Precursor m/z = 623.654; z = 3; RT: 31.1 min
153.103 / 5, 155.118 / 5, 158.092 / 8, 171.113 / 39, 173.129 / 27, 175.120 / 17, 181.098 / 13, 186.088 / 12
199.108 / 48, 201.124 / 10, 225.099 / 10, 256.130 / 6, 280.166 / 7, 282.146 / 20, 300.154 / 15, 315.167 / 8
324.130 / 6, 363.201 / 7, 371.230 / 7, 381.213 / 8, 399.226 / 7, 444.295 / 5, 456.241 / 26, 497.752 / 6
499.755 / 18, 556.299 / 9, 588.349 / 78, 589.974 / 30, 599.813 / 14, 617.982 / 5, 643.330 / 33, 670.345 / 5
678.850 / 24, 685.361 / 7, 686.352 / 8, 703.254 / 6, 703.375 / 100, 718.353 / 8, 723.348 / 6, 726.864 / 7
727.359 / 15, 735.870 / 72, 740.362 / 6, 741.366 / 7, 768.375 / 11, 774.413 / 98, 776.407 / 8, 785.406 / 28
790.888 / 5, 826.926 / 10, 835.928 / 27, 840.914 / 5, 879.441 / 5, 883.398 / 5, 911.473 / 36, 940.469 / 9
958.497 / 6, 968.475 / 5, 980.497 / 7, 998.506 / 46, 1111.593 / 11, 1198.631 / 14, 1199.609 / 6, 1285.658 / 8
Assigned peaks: y1 (175.120) | y4 (444.295) | y6 (588.349) | y7 (703.375) | y8 (774.413) | y9 (911.473) | y9++ (456.241) | y10 (998.506) | y10++ (499.755) | y11 (1111.593) | y11++ (556.299) | y12 (1198.631) | y12++ (599.813) | y13 (1285.658) | y13++ (643.330) | y14++ (678.850) | y15++ (735.870) | y16++ (785.406) | y17++ (835.928) | y18+++ (589.974) | b2 (199.108) | b3 (300.154) | b4 (399.226) | b10 (958.497) | y1-NH3 (158.092) | y7-H2O (685.361) | y7-NH3 (686.352) | y10-H2O (980.497) | y15-H2O++ (726.864) | y15-NH3++ (727.359) | y16-H2O++ (776.407) | y17-H2O++ (826.926) | b2-H2O (181.098) | b3-H2O (282.146) | b4-H2O (381.213) | b8-H2O (740.362) | b10-H2O (940.469) | a2 (171.113) | a4 (371.230) | prec-NH3+++ (617.982) | internal TV-CO (173.129) | internal NA (186.088) | internal TV (201.124) | internal SH (225.099) | internal TVN (315.167) | internal HAN[Deamidated] (324.130)
Suggested sequence: TPTVNASSLSHAN[Deamidated]GSAVVR
Assignment confidence: secure
Mods: deamidation on N13
Formula: C77H129N25O29
Calculated monoisotopic mass: 1867.9388 Da
Bond coverage: 15 of 18
Precursor neutral mass: 1867.940 Da
Order not fixed by the main ion series: G14-S15, A16-V18

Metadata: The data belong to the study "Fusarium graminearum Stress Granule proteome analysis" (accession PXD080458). The sample under study is from Fusarium graminearum. Experimental condition: extract: stress granule-enriched fraction. The proteins underwent trypsin digestion. Instrument | Q Exactive.